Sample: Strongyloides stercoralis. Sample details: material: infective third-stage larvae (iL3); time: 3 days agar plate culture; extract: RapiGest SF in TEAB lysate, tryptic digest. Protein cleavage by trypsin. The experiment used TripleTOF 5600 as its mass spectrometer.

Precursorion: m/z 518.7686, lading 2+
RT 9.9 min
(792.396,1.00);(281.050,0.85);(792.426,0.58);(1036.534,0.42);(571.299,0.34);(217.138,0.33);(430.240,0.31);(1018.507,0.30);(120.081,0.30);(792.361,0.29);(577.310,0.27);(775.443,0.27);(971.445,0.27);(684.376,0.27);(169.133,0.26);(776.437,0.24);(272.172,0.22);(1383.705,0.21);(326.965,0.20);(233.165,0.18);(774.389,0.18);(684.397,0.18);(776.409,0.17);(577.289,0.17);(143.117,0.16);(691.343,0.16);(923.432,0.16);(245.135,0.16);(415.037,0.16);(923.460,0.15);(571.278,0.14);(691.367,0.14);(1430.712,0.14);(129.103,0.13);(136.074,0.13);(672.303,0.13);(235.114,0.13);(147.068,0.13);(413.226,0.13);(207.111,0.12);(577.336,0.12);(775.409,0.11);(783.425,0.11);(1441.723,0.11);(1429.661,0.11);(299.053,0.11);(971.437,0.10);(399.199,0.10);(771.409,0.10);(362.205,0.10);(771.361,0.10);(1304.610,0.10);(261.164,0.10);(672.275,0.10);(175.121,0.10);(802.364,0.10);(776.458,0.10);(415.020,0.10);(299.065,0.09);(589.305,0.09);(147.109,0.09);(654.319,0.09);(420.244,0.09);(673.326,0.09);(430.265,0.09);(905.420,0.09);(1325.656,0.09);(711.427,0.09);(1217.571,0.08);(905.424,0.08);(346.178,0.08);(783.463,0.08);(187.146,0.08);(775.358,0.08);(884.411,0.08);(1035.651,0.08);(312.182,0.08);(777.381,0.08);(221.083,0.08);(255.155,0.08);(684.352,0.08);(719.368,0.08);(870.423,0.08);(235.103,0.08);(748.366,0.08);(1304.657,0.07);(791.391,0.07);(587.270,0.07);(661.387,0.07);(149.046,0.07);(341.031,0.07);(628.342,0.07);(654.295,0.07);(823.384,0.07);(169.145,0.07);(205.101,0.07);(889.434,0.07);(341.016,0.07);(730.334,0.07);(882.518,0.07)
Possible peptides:
#1 LMTNFGTPR - very high
Elemental formula: C45H73N13O13S; Share of listed intensity explained: 23%; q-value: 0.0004; Neutral mass: 1035.523 Da; Order taken from the database: G6-T7
Peak identities:
120.081,imm F
175.121,y(1)
207.111,y(4)-NH3++
217.138,a(2)
245.135,b(2)
272.172,y(2)
346.178,b(3)
430.240,y(4)
577.310,y(5)
691.343,y(6)
774.389,y(7)-H2O
792.396,y(7)
905.424,y(8)-H2O
923.432,y(8)